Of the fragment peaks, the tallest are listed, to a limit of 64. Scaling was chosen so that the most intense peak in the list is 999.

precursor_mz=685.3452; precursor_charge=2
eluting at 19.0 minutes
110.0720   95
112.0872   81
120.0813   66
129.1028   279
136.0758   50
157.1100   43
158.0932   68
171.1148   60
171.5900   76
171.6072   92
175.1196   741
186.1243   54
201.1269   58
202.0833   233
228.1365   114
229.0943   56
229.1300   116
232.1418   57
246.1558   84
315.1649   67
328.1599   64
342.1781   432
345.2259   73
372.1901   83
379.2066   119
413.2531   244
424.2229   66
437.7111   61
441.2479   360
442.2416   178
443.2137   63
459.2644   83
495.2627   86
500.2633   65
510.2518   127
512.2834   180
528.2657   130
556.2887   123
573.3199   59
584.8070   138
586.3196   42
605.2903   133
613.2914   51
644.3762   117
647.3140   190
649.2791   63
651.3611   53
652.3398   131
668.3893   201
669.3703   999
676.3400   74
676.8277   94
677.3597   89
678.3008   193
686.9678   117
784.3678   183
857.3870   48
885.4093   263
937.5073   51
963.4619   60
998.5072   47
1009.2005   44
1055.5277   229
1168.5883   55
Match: SNLGLTHHMFGR
Match confidence: near certain, 99%
Modifications: none
Bond coverage: 10 of 11
Measured neutral mass: 1368.676 Da
Fragment ions:
110.0720   95 "immonium H"
112.0872   81 "immonium R-NH3"
120.0813   66 "immonium F"
129.1028   279 "unknown"
136.0758   50 "unknown"
157.1100   43 "y1-H2O"
158.0932   68 "y1-NH3"
171.1148   60 "unknown"
171.5900   76 "unknown"
171.6072   92 "unknown"
175.1196   741 "y1"
186.1243   54 "unknown"
201.1269   58 "unknown"
202.0833   233 "b2"
228.1365   114 "unknown"
229.0943   56 "unknown"
229.1300   116 "unknown"
232.1418   57 "y2"
246.1558   84 "unknown"
315.1649   67 "b3"
328.1599   64 "unknown"
342.1781   432 "unknown"
345.2259   73 "unknown"
372.1901   83 "b4"
379.2066   119 "y3"
413.2531   244 "unknown"
424.2229   66 "unknown"
437.7111   61 "unknown"
441.2479   360 "unknown"
442.2416   178 "unknown"
443.2137   63 "y7++"
459.2644   83 "unknown"
495.2627   86 "unknown"
500.2633   65 "unknown"
510.2518   127 "y4"
512.2834   180 "unknown"
528.2657   130 "y9++"
556.2887   123 "unknown"
573.3199   59 "unknown"
584.8070   138 "y10++"
586.3196   42 "b6"
605.2903   133 "unknown"
613.2914   51 "unknown"
644.3762   117 "unknown"
647.3140   190 "y5"
649.2791   63 "unknown"
651.3611   53 "unknown"
652.3398   131 "unknown"
668.3893   201 "unknown"
669.3703   999 "unknown"
676.3400   74 "precursor-H2O++"
676.8277   94 "precursor-NH3++"
677.3597   89 "unknown"
678.3008   193 "unknown"
686.9678   117 "unknown"
784.3678   183 "y6"
857.3870   48 "unknown"
885.4093   263 "y7"
937.5073   51 "unknown"
963.4619   60 "unknown"
998.5072   47 "y8"
1009.2005   44 "unknown"
1055.5277   229 "y9"
1168.5883   55 "y10"

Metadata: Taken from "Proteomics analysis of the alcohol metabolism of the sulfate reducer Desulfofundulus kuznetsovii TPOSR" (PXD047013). Organism(s): Desulfofundulus sp. TPOSR. Enzyme: trypsin. The instrument in this experiment was Orbitrap Exploris 480; ions were fragmented by HCD.